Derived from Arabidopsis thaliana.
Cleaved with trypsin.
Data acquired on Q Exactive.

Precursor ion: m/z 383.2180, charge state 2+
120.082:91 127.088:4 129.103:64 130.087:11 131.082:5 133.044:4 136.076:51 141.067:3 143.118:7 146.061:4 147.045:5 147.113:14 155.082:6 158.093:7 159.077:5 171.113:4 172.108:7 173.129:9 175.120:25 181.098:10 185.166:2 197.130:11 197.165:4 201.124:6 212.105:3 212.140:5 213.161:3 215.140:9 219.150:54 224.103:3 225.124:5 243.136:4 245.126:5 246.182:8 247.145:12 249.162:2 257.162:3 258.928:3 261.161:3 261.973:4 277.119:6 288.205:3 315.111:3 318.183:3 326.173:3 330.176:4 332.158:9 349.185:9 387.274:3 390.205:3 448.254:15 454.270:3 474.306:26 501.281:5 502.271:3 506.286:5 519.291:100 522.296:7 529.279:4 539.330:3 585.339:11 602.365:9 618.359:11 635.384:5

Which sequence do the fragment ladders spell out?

The 2+ precursor ion, m/z 383.2180, has neutral mass 764.421 Da.

For the y series, read from the C-terminus and start from water plus a proton (19.018):
y1 175.120: +156.102 = R
y3 349.185: +174.065 = perhaps S + S
y4 448.254: +99.069 = V
y5 519.291: +71.037 = A
y6 618.359: +99.068 = V
From the final y ion to the whole peptide (MH+): 147.07 = F

b ions read from the N-terminal end; the starting point is a proton (1.007):
b2 247.145: +246.138 = a mass that would fit F + V
b3 318.183: +71.038 = A

Together the steps give FVAV[gap 174.065]R, with each open stretch written as its mass.

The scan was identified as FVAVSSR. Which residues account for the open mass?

174.065 = SS (calculated 174.064)
Total: 764.418 Da calculated, 764.421 Da from the precursor.

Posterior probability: 98%
Labelled peaks:
120.082 imm. F
143.118 int. VA-CO
158.093 y1-NH3+
171.113 int. VA
175.120 y1+
219.150 a2+
245.126 y2-NH3+
247.145 b2+
318.183 b3+
332.158 y3-NH3+
349.185 y3+
448.254 y4+
501.281 y5-H2O+
519.291 y5+
618.359 y6+